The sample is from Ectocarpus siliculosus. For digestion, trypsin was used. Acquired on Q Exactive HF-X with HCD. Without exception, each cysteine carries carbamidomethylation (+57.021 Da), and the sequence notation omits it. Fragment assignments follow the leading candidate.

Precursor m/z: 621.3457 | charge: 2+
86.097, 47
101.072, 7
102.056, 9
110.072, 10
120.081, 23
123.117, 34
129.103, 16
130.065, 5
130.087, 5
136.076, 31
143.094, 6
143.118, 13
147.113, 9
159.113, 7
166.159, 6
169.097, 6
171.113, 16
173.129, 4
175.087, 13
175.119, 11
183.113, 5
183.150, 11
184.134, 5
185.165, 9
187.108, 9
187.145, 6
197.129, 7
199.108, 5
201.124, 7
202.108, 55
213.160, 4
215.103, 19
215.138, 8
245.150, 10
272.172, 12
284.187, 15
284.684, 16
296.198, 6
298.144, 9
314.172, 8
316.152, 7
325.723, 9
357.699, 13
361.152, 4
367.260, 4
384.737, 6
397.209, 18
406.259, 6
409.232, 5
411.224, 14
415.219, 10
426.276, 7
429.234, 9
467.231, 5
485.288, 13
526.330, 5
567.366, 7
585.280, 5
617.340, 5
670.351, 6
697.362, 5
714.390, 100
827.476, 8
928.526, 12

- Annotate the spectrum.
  [(175.119, "y1"), (617.340, "y6"), (714.390, "y7"), (357.699, "y7²⁺"), (827.476, "y8"), (928.526, "y9"), (215.103, "b2"), (314.172, "b3"), (415.219, "b4"), (697.362, "y7-NH3"), (397.209, "b4-H2O"), (187.108, "a2"), (316.152, "int(DVT)"), (429.234, "int(DVTL)"), (86.097, "imm(L/I)"), (101.072, "imm(Q)")]

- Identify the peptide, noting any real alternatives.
  VDVTLPGIQSGR (confidence 99%)

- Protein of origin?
  Phenylalanine--tRNA ligase alpha subunit (Esi_0177_0023, D7FN85), residues 180 to 191.

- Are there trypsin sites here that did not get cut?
  None were missed.

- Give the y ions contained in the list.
  y1, y6, y7, y8 and y9.

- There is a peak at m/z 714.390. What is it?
  m/z 714.390 is identified as y7, representing the last 7 residues (PGIQSGR), charge 1+.